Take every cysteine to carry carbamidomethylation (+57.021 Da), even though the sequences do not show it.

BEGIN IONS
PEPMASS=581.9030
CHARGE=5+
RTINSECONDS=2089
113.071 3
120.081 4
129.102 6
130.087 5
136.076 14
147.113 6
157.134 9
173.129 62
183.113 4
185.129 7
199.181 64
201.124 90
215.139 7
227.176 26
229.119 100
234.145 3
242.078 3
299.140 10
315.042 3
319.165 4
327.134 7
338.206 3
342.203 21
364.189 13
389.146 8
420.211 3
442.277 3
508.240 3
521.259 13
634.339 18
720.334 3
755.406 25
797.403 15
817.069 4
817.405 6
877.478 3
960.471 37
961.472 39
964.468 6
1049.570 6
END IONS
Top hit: (+43.01)-KILKYVSHMKETQKSTYYITGESK
Assignment confidence: strong
Chemical formula: C130H209N33O40S; Theoretical neutral mass: 2904.5055 Da; Backbone bonds with an ion: 8 of 23; Protein match: Putative heat shock protein HSP 90-beta-3 (HSP90AB3P, Q58FF7); Position in protein: 341-364; Measured neutral mass: 2904.479 Da; Order not shown by the fragments: K1-H8, M9-T16, G21-E22
Ions assigned: 129.10 (y1-H2O) | 130.09 (y1-NH3) | 136.08 (imm(Y)) | 147.11 (y1) | 234.15 (y2) | 338.21 (b8+++) | 420.21 (y4) | 521.26 (y5) | 634.34 (y6) | 797.40 (y7) | 960.47 (y8) | 961.47 (y8 M+1)

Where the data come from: The analysed material came from Homo sapiens. Fragmentation | HCD.